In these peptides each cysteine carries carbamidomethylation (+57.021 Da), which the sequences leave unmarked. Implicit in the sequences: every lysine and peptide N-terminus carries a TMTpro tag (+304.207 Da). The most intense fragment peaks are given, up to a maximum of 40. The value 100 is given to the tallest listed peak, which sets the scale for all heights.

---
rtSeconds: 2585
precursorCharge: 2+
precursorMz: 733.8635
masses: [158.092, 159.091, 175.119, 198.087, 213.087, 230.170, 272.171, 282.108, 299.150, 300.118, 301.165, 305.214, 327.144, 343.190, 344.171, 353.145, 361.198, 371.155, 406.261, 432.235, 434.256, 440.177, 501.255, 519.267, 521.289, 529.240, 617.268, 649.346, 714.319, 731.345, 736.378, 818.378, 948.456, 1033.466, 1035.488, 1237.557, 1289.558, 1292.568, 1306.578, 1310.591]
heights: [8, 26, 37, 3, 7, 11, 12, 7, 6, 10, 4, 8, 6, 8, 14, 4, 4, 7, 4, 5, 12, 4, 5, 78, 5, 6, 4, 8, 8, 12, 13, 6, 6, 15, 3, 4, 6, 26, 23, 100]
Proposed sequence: ESQSPDSAWR 0.99
Mods: only the fixed ones; Monoisotopic mass: 1465.7122 Da; Error: +0.2 ppm; Explained intensity: 58%; Species: Mus musculus; Observed mass: 1465.712 Da
What each peak is: 175.119: y1 +R | 361.198: y2 +W | 432.235: y3 +A | 519.267: y4 +S | 731.345: y6 +PD | 818.378: y7 +S | 1033.466: y9 +SQ | 434.256: b1 +E | 521.289: b2 +S | 649.346: b3 +Q | 736.378: b4 +S | 948.456: b6 +PD | 1035.488: b7 +S | 158.092: y1-NH3 | 344.171: y2-NH3 | 501.255: y4-H2O | 617.268: y5-NH3 | 714.319: y6-NH3 | 406.261: a1 | 213.087: int PD | 282.108: int SPD-H2O | 300.118: int SPD | 371.155: int PDSA | 159.091: imm. W | 305.214: whole tag

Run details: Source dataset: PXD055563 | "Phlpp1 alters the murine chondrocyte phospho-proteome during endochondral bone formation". The sample material stems from Mus musculus. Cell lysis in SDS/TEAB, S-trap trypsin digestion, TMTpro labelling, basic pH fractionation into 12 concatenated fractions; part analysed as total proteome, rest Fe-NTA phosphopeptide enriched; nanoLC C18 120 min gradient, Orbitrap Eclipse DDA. Sample details: material: chondrocytes; extract: total protein (unenriched); fraction: 01. Proteolytic enzyme: trypsin.